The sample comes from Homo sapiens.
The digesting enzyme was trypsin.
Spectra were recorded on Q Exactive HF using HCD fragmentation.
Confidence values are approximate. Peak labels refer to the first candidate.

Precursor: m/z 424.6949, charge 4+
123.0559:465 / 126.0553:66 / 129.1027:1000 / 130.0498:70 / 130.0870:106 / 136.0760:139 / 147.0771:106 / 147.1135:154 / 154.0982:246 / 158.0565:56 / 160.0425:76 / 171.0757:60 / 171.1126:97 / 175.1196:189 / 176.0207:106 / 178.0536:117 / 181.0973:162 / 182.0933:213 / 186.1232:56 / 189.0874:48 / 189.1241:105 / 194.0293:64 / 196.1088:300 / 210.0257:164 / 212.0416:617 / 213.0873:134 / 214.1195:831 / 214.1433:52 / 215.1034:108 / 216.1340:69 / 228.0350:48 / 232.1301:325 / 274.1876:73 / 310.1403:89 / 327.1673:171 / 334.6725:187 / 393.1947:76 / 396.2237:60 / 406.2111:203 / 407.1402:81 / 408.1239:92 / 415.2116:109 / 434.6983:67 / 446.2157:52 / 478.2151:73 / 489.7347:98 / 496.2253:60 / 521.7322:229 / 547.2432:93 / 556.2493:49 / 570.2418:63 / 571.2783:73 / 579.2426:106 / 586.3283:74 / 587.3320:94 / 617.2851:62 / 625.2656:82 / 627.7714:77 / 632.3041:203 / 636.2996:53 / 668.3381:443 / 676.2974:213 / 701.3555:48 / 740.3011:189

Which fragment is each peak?
129.10: y1-H2O
130.09: y1-NH3
147.11: y1
189.09: a2
327.17: b3-H2O
434.70: y7++
446.22: y8-CH4SO++
478.22: y8++
489.73: y9-CH4SO++
496.23: y4
521.73: y9++
547.24: y10-CH4SO++
570.24: y10-H2O++
579.24: y10++
625.27: y5
627.77: y11++
636.30: b6-H2O
676.30: y12++
740.30: y6

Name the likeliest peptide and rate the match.
* ESKPPDSSKDECM[Oxidation]VK | 99%

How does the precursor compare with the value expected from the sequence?
From the calculated m/z, 424.6946, an error of +0.8 ppm follows.

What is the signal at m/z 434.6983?
The ion observed at m/z 434.6983 is y7++. It represents the last 7 residues (KDECMVK), charge 2+.